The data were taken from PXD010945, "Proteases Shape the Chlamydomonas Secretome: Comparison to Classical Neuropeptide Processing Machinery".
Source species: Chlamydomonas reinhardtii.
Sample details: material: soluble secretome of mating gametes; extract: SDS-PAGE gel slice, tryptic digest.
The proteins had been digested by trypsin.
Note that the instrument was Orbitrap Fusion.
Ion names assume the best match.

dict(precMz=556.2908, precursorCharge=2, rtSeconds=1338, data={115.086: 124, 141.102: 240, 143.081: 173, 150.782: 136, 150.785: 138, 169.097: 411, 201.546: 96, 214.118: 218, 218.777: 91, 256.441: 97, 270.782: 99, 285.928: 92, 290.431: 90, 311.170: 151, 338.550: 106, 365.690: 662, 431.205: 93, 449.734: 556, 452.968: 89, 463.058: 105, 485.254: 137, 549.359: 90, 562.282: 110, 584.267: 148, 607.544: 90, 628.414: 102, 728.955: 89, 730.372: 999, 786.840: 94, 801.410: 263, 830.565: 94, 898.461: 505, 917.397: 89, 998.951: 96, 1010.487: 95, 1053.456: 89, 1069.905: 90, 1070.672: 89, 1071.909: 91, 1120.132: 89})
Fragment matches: 562.282 (y6) | 730.372 (y8 +PA) | 365.690 (y8++) | 801.410 (y9 +A) | 898.461 (y10 +P) | 449.734 (y10++) | 485.254 (y11++ +A) | 143.081 (b2 +AA) | 214.118 (b3 +A) | 311.170 (b4 +P) | 115.086 (a2) | 141.102 (internal-AP-CO) | 169.097 (internal-AP)
Possible identities:
#1 AAAPAPAAASADK | 90%
Modifications: none; Calculated mass: 1110.5669 Da; Precursor mass error: +0.1 ppm; Backbone bonds with an ion: 5 of 12; Protein's organism: Chlamydomonas reinhardtii; Observed mass: 1110.567 Da; Order taken from the database: P6-A7, A8-K13